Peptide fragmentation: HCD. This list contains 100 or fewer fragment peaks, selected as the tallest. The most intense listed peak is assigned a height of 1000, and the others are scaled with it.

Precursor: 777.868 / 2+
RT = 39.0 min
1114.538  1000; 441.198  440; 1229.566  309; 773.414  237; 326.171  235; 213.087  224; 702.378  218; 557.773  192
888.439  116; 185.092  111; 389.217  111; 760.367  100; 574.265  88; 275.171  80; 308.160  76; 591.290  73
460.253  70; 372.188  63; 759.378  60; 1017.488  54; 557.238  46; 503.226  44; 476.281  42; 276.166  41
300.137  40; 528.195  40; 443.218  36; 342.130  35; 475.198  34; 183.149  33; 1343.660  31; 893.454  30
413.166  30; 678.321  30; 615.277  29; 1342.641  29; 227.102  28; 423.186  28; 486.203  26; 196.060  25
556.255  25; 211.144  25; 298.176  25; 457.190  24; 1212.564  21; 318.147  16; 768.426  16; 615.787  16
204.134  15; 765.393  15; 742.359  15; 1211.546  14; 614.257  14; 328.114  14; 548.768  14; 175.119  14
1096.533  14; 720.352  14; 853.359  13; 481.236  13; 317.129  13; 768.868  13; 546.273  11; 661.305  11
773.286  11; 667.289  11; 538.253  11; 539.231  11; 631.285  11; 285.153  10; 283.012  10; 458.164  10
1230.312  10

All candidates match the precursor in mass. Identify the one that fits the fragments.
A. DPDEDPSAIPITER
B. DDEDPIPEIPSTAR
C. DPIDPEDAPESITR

(C)
Matched b and y ions by option: 5 for A, 3 for B and 19 for C.

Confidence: 99%
Peak assignments:
  175.119 y1
  276.166 y2
  476.281 y4
  702.378 y6
  773.414 y7
  888.439 y8
  1017.488 y9
  1114.538 y10
  557.773 y10++
  1229.566 y11
  615.277 y11++
  1342.641 y12
  720.352 y13++
  213.087 b2
  326.171 b3
  441.198 b4
  538.253 b5
  667.289 b6
  853.359 b8
  1096.533 y10-H2O
  548.768 y10-H2O++
  1211.546 y11-H2O
  308.160 b3-H2O
  423.186 b4-H2O
  185.092 a2
  298.176 a3
  768.868 parent-H2O++
  183.149 internal-PI-CO
  211.144 internal-PI
  227.102 internal-PE
  342.130 internal-DPE
  413.166 internal-PEDA